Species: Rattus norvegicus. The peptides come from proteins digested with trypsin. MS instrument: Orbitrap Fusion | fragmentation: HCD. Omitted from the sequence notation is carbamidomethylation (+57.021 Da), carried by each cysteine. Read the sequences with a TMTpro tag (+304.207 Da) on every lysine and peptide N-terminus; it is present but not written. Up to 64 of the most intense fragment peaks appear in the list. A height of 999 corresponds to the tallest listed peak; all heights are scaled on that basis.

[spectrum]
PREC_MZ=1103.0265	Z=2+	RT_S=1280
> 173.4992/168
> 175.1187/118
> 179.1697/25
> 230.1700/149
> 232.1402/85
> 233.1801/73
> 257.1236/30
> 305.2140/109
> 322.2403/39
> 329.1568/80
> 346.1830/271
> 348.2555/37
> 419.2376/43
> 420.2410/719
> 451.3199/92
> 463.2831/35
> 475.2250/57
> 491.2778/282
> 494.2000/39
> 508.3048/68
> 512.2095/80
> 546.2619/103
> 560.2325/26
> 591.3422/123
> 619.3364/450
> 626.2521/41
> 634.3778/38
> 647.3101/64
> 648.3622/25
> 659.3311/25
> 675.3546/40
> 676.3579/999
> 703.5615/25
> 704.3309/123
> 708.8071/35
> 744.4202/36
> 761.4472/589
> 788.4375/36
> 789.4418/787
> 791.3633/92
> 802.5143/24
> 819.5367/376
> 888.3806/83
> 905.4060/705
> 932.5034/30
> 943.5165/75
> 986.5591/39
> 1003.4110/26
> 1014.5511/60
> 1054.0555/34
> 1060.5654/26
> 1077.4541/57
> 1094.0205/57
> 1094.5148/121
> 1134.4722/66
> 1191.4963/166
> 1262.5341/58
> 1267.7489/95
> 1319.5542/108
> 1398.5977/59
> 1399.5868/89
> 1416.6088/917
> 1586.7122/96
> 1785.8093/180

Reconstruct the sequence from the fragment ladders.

The neutral mass is 2204.038 Da for the 2+ precursor at m/z 1103.0265.

y series from the C-terminal end, starting value H2O + H+ (19.018):
y1 175.1187: +156.1009 = R
y2 232.1402: +57.0215 = G
y3 346.1830: +114.0428 = N
y4 475.2250: +129.0420 = E
y5 546.2619: +71.0369 = A
y6 647.3101: +101.0482 = T
y7 704.3309: +57.0208 = G
y8 791.3633: +87.0324 = S
y9 905.4060: +114.0427 = N
y11 1077.4541: +172.0481 = a mass that would fit D + G
y12 1134.4722: +57.0181 = G
y13 1191.4963: +57.0241 = G
y14 1262.5341: +71.0378 = A
y15 1319.5542: +57.0201 = G
y16 1416.6088: +97.0546 = P
y18 1586.7122: +170.1034 = a mass that would fit A + V, or G + L/I
y20 1785.8093: +199.0971 = a mass that would fit A + Q
From the last y ion to the intact peptide (MH+): 419.24 = D with the terminal +304.21

b ions, from the N-terminus, starting at a proton (1.007):
b1 420.2410: +419.2337 = D with the terminal +304.21
b2 491.2778: +71.0368 = A
b3 619.3364: +128.0586 = Q
b4 676.3579: +57.0215 = G
b5 789.4418: +113.0839 = L/I
b7 943.5165: +154.0747 = a mass that would fit G + P
b8 1014.5511: +71.0346 = A

Sequence with mass gaps: DAQGLPGAGG(172.0481 Da)NSGTAENGR. I and L are not distinguished.

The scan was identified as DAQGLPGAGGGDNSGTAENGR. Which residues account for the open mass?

172.0481: GD, 172.048 by calculation
Calculated mass 2204.038 Da; observed 2204.038 Da.

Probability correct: 99%
Peak assignments: y_1 = 175.1187; y_2 = 232.1402; int AQG = 257.1236; intact tag = 305.2140; y_3-17 = 329.1568; y_3 = 346.1830; b_1 = 420.2410; a_2 = 463.2831; y_4 = 475.2250; b_2 = 491.2778; y_5 = 546.2619; a_3 = 591.3422; b_3 = 619.3364; y_6 = 647.3101; a_4 = 648.3622; b_4-17 = 659.3311; b_4 = 676.3579; y_7 = 704.3309; y_16(2+) = 708.8071; a_5 = 761.4472; b_5 = 789.4418; y_8 = 791.3633; y_9-17 = 888.3806; y_9 = 905.4060; b_7 = 943.5165; a_8 = 986.5591; y_10-17 = 1003.4110; b_8 = 1014.5511; y_11 = 1077.4541; parent-18(2+) = 1094.0205; parent-17(2+) = 1094.5148; y_12 = 1134.4722; y_13 = 1191.4963; y_14 = 1262.5341; y_15 = 1319.5542; y_16-18 = 1398.5977; y_16-17 = 1399.5868; y_16 = 1416.6088; y_18 = 1586.7122; y_20 = 1785.8093